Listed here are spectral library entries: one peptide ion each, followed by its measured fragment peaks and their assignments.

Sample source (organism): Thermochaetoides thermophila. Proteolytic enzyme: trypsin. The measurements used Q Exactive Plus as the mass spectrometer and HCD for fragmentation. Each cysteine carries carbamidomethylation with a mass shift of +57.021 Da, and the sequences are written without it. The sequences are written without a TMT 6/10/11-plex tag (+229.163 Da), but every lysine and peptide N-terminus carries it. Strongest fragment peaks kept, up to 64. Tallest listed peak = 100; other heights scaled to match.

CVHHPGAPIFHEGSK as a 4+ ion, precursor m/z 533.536
110.071 100 immonium H
120.080 8 immonium F
155.081 6 int PG
173.467 9
175.118 3
183.149 5
226.118 11 int PGA
230.170 14 whole tag
235.118 4 int HP
248.180 10
266.691 19
285.133 4 int FH
299.669 6
313.667 3 b3++
323.170 5 int PGAP
358.211 3 int PIF
368.198 20
376.275 10 y1+
382.196 15 b4++
390.200 7 b1+
393.718 14 y5++
408.259 4
436.254 6 int PGAPI
456.919 6 y11+++
459.235 3 b6++
461.273 5 a2+
463.306 7 y2+
467.250 6 y6++
489.268 20 b2+
494.751 23 b7++
496.601 3
517.282 5
520.328 55 y3+
537.940 3 b12+++
543.279 5 b8++
555.331 4
572.320 26 y8++
582.336 3
583.321 8 int PGAPIF
585.822 11
598.332 18 a3+
599.820 21 b9++
607.836 6 y9++
624.314 3 int PIFHE
625.323 4
626.327 87 b3+
630.364 7
636.349 15 y10++
649.371 53 y4+
659.356 11
673.354 26 b10++
675.871 5 y11-H2O++
684.876 55 y11++
720.380 7
721.393 5
721.894 9
723.400 6
735.391 7 a4+
763.385 24 b4+
786.429 22 y5+
849.420 4
933.498 11 y6+
1068.540 9
1211.619 3
P(correct): 0.99

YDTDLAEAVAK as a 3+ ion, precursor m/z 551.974
136.075 2 immonium Y
143.117 7 int AV-CO
171.112 5 int AV
173.092 4 int AE-CO
173.461 3
173.471 7
175.118 5
201.087 17 int AE
230.170 10 whole tag
248.180 2
272.122 2 int AEA
353.664 2
365.238 2 a1+
376.274 38 y1+
419.212 8
446.307 3
447.312 100 y2+
454.730 12
468.277 6
500.775 1
508.258 6 b2+
514.777 3
519.251 3
536.305 7
546.380 36 y3+
547.555 2
547.807 2
566.659 2
566.991 2
571.316 3
587.323 4
605.000 2
609.305 3 b3+
617.417 24 y4+
625.017 2
630.310 5
635.837 5
654.025 2
659.348 2
677.700 2
683.034 5
683.366 12
714.330 2
723.332 4
724.334 92 b4+
728.448 3 y5-H2O+
732.424 4
739.447 3
746.459 11 y5+
800.413 4
801.419 5
809.423 3 a5+
817.495 2 y6+
826.459 2
836.417 2
837.418 64 b5+
880.454 3 a6+
900.514 2
907.455 2
908.455 41 b6+
945.985 2
1009.505 3 a7+
1037.496 22 b7+
1108.533 16 b8+
P(correct): 0.99

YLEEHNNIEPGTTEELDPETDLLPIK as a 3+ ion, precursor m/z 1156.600
138.054 9
168.065 6
173.461 9
173.471 28
204.086 12
227.101 4 int EP
230.169 20 whole tag
248.179 5
256.128 4 int PGT
357.177 4 int NIE
366.138 4
376.275 23 y1+
398.138 4
443.176 9 int DPET
450.196 6
451.232 4 b5++
489.359 4 y2+
508.255 10 b6++
542.767 4
551.279 4
551.779 4
556.264 6 b7-H2O++
565.276 20 b7++
586.411 100 y3+
607.819 6
615.260 7 int PGTTEE
621.819 7 b8++
622.319 10 b8++ isotope
625.351 11
635.360 12 b3+
671.283 4
678.324 4
686.338 19 b9++
699.496 17 y4+
728.343 6
764.400 15 b4+
812.582 11 y5+
825.362 4
833.919 4
834.417 4
843.371 23
855.411 4 b13-H2O++
873.468 4 a5+
901.461 13 b5+
927.605 9 y6+
934.564 6
985.461 4
1015.504 7 b6+
1028.651 7 y7+
1099.012 6 b17-NH3++
1107.520 6 b17++
1108.026 10 b17++ isotope
1122.230 5
1129.546 16 b7+
1214.636 5 a8+
1242.635 17 b8+
1249.695 5
1250.699 5
1254.751 31 y9+
1329.111 4
1354.644 4 b9-NH3+
1369.768 7 y10+
1371.668 35 b9+
1931.552 8
P(correct): 0.99